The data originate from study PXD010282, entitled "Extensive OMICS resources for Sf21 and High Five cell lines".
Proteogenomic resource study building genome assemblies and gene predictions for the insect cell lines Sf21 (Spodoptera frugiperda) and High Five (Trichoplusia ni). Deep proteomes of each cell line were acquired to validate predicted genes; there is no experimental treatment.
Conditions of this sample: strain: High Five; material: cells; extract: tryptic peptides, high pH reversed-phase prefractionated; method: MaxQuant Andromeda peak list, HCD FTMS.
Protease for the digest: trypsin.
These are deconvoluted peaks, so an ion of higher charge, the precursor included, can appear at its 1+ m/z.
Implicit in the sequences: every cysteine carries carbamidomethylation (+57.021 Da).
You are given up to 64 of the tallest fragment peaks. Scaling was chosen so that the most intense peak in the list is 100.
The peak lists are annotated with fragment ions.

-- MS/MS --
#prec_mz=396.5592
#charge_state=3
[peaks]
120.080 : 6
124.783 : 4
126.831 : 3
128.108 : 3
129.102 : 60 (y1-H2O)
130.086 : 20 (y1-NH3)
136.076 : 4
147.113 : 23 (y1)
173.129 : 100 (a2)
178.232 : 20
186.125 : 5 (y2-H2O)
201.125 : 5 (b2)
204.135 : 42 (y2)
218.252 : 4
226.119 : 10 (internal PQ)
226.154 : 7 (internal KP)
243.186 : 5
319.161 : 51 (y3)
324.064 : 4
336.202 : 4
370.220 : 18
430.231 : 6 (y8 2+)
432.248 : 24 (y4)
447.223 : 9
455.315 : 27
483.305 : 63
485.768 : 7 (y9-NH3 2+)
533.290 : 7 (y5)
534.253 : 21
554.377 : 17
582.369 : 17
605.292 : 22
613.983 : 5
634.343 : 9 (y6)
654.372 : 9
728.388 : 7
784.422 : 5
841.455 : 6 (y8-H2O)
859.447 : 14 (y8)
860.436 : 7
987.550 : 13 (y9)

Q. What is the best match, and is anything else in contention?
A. SIKPQTTLN[Deamidated]GK, high, 99%